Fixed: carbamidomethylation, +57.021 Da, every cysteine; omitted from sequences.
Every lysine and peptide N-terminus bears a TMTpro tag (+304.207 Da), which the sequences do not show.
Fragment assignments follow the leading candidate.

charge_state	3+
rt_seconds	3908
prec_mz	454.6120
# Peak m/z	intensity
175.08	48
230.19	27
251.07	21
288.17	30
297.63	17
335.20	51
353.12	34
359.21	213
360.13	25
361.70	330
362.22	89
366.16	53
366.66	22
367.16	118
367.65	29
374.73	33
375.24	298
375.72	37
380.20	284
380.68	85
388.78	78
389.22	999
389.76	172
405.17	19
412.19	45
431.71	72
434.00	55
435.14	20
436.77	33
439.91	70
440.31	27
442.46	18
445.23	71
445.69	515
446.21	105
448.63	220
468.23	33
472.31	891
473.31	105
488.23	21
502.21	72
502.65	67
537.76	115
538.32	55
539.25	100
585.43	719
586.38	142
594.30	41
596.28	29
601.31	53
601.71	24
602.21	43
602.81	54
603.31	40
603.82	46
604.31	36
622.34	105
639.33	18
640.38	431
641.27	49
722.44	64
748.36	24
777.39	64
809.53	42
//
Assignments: 175.08 y1 +R | 288.17 y2 +L | 359.21 y3 +A | 472.31 y4 +I | 585.43 y5 +L | 722.44 y6 +H | 361.70 y6^2+ | 468.23 b1 +Y | 539.25 b2 +A | 640.38 b3 +T | 777.39 b4 +H | 389.22 b4^2+ | 445.69 b5^2+ +L | 537.76 b7^2+ +IA | 594.30 b8^2+ +L | 622.34 b3-18 | 380.20 b4-18^2+ | 440.31 a1 | 448.63 p-18^3+ | 360.13 y3 isotope | 473.31 y4 isotope | 586.38 y5 isotope | 641.27 b3 isotope
Top candidate: YATHLIALR - 0.99
PTMs: only the fixed ones | Formula: C57[13C]7H105N15[15N]2O15 | Calculated mass: 1360.8152 Da | Bond coverage: 8 of 8 | Source protein: ABC-type Fe3+-siderophore transport system, ATPase component (KY5_1686c, A0A291Q5I8) | Residues: 206-214

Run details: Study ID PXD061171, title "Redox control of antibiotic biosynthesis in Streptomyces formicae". Sample origin: Streptomyces formicae. Conditions of this sample: material: whole-cell biomass; medium: SFM agar; time: 5 days growth. Protease used: trypsin. The instrument in this experiment was Orbitrap Eclipse; ions were fragmented by CID. Fragment masses are of low resolution, good to about 0.5 m/z.